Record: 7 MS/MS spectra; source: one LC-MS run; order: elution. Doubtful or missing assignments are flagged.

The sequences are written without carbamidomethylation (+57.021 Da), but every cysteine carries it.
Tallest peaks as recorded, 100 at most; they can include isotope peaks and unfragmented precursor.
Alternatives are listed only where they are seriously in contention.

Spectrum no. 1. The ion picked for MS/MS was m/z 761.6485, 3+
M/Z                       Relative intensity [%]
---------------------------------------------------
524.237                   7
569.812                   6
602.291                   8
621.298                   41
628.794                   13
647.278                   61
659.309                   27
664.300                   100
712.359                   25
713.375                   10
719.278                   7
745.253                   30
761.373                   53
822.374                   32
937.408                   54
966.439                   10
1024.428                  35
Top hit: GNAS[Phospho]PGAATHDSLSDYGPQDSR
Estimated probability: 40%
Not ruled out: GNASPGAATHDS[Phospho]LSDYGPQDSR [15%]
The peaks do not settle the modification site.
Ions assigned, assuming the first: 602.291 [y(5)], 659.309 [y(6)], 822.374 [y(7)], 937.408 [y(8)], 1024.428 [y(9)]

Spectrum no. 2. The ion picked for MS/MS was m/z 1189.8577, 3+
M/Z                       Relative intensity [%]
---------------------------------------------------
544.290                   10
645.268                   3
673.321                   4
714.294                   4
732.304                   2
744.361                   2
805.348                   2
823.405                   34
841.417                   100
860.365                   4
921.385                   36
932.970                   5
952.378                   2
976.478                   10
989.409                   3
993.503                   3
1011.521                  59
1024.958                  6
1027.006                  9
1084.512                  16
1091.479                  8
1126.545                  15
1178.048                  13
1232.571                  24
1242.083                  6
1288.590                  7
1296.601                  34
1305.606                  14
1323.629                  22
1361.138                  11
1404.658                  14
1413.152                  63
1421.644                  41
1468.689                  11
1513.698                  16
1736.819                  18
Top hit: VSEEAESQQQWDTS[Phospho]KGEQVSQN[Deamidated]GLPAEQGSPR
Estimated probability: 90%
Not ruled out: none found
Ions assigned: 544.290 [y(5)], 645.268 [b(6)], 673.321 [y(6)], 714.294 [b(7)-H2O], 732.304 [b(7)], 744.361 [y(7)], 823.405 [y(8)-H2O], 841.417 [y(8)], 860.365 [b(8)], 932.970 [y(18)-H2O++], 976.478 [y(19)-H3PO4++], 993.503 [y(10)-H2O], 1011.521 [y(10)], 1027.006 [y(20)-H3PO4++], 1084.512 [y(21)-H3PO4++], 1126.545 [y(11)], 1305.606 [y(24)-H3PO4++], 1323.629 [y(13)-H2O], 1413.152 [y(26)-H3PO4++], 1736.819 [y(17)-H2O]

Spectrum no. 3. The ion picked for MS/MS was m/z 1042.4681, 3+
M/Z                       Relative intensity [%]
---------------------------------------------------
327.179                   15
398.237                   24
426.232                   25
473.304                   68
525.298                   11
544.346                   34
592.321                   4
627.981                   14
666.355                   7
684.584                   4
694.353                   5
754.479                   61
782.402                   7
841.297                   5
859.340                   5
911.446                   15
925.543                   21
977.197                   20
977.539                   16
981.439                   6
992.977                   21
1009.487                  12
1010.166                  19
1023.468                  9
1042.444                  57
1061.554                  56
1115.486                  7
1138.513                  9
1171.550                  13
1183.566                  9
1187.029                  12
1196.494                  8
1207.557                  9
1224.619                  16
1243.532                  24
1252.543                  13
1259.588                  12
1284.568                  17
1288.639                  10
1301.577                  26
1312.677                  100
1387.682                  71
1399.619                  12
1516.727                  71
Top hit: PTAGVVQEEEEDNLEYDS[Phospho]DGNPIAPTKK
Estimated probability: 90%
Not ruled out: none found
Ions assigned: 398.237 [a(5)], 426.232 [b(5)], 473.304 [y(4)], 525.298 [b(6)], 544.346 [y(5)], 694.353 [y(13)-H3PO4++], 754.479 [y(7)], 782.402 [b(8)], 911.446 [b(9)], 925.543 [y(9)], 1023.468 [b(10)-NH3], 1207.557 [y(11)], 1224.619 [y(12)-H3PO4], 1284.568 [b(12)], 1301.577 [y(23)-H3PO4++], 1387.682 [y(13)-H3PO4], 1516.727 [y(14)-H3PO4]

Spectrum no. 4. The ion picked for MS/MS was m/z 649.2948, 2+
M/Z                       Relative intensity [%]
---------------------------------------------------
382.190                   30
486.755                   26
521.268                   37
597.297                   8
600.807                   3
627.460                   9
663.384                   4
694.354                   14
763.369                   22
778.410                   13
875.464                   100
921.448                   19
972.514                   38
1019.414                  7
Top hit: ASS[Phospho]PPDRIDIF
Estimated probability: 95%
Not ruled out: none found
Ions assigned: 486.755 [y(8)++], 521.268 [y(9)-H3PO4++], 597.297 [int PDRID], 663.384 [y(5)], 694.354 [int PPDRID], 778.410 [y(6)], 875.464 [y(7)], 921.448 [b(9)-H3PO4], 972.514 [y(8)], 1019.414 [b(9)]

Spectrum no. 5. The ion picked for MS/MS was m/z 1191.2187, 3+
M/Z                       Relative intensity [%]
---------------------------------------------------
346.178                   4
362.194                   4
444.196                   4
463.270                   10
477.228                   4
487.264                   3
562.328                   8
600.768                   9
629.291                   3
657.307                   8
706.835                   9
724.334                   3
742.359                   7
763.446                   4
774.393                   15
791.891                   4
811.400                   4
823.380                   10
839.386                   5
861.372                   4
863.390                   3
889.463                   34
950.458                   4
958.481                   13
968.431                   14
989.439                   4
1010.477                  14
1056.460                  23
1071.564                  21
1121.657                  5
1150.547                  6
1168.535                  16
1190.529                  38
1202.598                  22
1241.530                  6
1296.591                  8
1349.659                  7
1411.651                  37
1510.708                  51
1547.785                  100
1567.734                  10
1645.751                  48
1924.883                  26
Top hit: GISEDSHLESLQDVGQSAAPTFMIS[Phospho]PETVTGTGK as its M+2 isotope
Estimated probability: 90%
Not ruled out: none found
Ions assigned: 346.178 [int PTF], 562.328 [y(6)], 724.334 [y(13)++], 774.393 [y(8)-H2O], 823.380 [y(15)++], 839.386 [b(8)], 889.463 [y(9)], 958.481 [y(10)-H3PO4], 968.431 [b(9)], 1056.460 [y(10)], 1071.564 [y(11)-H3PO4], 1150.547 [b(11)-H2O], 1168.535 [b(11)], 1202.598 [y(12)-H3PO4], 1296.591 [b(12)], 1349.659 [y(13)-H3PO4], 1411.651 [b(13)], 1510.708 [b(14)], 1547.785 [y(15)-H3PO4], 1567.734 [b(15)], 1645.751 [y(15)], 1924.883 [b(19)]

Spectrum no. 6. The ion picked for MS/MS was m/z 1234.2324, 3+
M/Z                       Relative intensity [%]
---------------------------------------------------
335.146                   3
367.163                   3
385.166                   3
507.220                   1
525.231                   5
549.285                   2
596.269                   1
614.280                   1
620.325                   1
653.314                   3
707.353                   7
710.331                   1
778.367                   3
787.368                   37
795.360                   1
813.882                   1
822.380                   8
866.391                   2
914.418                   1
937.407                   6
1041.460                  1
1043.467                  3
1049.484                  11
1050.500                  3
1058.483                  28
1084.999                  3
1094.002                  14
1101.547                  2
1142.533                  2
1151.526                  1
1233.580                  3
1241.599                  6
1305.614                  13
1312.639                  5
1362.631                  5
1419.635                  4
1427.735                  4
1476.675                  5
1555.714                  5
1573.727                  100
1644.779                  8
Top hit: SLKTPDHPEGNEGNGPRPYGGGAAS[Phospho]LRCSQPEAGR as its M+1 isotope
Estimated probability: 15%
Not ruled out: SLKTPDHPEGNEGNGPRPYGGGAASLRCS[Phospho]QPEAGR as its M+1 isotope [15%]; LCIAPHPCTPPSSHQGNLT[Phospho]CRLPPRSFGFCR [10%]; SLKTPDHPEGNEGNGPRPY[Phospho]GGGAASLRCSQPEAGR as its M+1 isotope [5%]
Ions assigned, assuming the first: 653.314 [b(12)++], 778.367 [y(16)-H3PO4++], 1043.467 [y(9)-NH3], 1305.614 [b(12)], 1362.631 [b(13)], 1476.675 [b(14)], 1555.714 [y(16)-H3PO4]

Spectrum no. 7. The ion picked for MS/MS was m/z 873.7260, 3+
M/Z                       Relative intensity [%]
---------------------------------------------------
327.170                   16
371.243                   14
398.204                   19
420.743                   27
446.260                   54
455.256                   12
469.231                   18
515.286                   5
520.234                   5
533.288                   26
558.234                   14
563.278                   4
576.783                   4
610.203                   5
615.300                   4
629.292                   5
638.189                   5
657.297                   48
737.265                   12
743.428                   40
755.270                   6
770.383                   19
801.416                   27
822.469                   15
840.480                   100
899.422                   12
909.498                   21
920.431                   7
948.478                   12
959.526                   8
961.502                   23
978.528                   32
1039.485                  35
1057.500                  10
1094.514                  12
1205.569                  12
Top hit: T[Phospho]PS[Phospho]PLVLEGTIEQSS[Phospho]PPLSPTTK
Estimated probability: 95%
Not ruled out: none found
Ions assigned: 420.743 [y(8)++], 446.260 [y(4)], 455.256 [y(9)-H3PO4++], 515.286 [y(5)-H2O], 533.288 [y(5)], 558.234 [b(5)-H3PO4], 657.297 [b(6)-H3PO4], 737.265 [b(6)-H2O], 743.428 [y(7)], 755.270 [b(6)], 770.383 [b(7)-H3PO4], 822.469 [y(8)-H2O], 840.480 [y(8)], 899.422 [b(8)-H3PO4], 909.498 [y(9)-H3PO4], 1057.500 [b(10)-H3PO4], 1094.514 [y(10)]

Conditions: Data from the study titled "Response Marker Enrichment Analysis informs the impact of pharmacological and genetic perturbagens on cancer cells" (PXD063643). Derived from Homo sapiens. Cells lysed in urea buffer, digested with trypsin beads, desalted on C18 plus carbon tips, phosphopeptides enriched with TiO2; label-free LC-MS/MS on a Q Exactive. The sample: strain: P31/FUJ; material: acute myeloid leukaemia cell line cells; health: acute myeloid leukaemia; treatment: cytarabine; dose: 2 µM; time: 2 h; extract: phosphopeptide enrichment (TiO2). Digestion: trypsin. MS/MS acquired on Q Exactive.